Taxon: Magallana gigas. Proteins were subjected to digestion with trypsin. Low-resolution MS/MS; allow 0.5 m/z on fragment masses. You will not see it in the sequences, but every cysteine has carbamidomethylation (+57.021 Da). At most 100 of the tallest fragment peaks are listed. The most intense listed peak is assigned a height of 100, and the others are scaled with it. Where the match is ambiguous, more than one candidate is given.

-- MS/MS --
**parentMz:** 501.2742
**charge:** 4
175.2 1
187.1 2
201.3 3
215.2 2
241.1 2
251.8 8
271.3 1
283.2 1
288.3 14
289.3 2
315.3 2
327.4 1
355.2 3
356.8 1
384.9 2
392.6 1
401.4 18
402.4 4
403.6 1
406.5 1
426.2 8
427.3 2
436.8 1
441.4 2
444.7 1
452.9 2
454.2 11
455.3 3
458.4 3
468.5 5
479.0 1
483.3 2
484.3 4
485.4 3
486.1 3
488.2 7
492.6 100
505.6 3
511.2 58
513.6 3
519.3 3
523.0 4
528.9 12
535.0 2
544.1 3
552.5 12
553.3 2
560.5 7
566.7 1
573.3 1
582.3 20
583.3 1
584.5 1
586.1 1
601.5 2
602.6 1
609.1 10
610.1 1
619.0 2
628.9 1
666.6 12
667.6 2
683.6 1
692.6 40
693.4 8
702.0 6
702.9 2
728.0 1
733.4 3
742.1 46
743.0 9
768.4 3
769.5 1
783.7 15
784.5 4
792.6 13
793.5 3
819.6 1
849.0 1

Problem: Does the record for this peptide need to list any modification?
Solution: Negative.

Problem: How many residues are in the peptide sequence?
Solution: Its length is 17 residues.

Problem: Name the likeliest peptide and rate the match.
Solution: EENVKADIFHAFVTLLR
Match confidence: 99%

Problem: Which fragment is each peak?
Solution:
288.3,y2
401.4,y3
251.8,y4²⁺
552.5,y9²⁺
609.1,y10²⁺
666.6,y11²⁺
511.2,y13³⁺
484.3,y4-H2O
454.2,b4-H2O
768.4,b7-H2O
692.6,b12-H2O²⁺
742.1,b13-H2O²⁺
792.6,b14-H2O²⁺
582.3,b5-H2O or y15³⁺
402.4,y3 13C
455.3,b4-H2O 13C
769.5,b7-H2O 13C

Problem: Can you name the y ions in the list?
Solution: y2, y3, y4, y9, y10, y11 and y13.